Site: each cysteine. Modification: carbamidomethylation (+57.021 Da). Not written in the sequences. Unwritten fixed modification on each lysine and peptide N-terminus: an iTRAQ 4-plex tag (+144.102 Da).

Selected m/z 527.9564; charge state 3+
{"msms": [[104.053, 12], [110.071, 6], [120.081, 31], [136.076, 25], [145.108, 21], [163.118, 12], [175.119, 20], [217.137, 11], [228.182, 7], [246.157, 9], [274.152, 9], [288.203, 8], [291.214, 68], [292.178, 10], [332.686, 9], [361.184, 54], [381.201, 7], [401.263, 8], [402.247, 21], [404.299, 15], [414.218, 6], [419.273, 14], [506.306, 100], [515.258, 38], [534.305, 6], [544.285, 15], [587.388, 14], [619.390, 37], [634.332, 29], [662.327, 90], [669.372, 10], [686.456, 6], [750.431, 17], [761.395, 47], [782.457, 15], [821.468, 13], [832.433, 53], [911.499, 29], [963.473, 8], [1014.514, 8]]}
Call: TDPGFVAMISQK
How sure: 99%
Monoisotopic mass: 1580.8476 Da
Mass error: -0.1 ppm
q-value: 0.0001
Protein's organism: Mus musculus
Observed mass: 1580.847 Da
Assigned peaks: 506.306: y3+, 662.327: b5+, 291.214: y1+, 361.184: b2+, 832.433: b7+, 761.395: b6+, 515.258: b4+, 619.390: y4+, 120.081: imm. F, 634.332: a5+, 402.247: y2-NH3+, 145.108: tag ion, 750.431: y5+, 419.273: y2+, 821.468: y6+, 104.053: imm. M, 246.157: b1+, 963.473: b8+, 401.263: y2-H2O+, 534.305: y8++

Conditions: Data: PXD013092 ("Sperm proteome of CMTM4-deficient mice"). Sample from Mus musculus. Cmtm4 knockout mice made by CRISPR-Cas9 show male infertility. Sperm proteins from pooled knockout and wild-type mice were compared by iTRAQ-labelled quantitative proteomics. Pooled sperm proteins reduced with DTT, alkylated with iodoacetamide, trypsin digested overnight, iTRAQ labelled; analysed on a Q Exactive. Sample details: material: sperm; itraq mix: Cmtm4 knockout and wild type. The peptides result from digestion with trypsin. The data come from Q Exactive.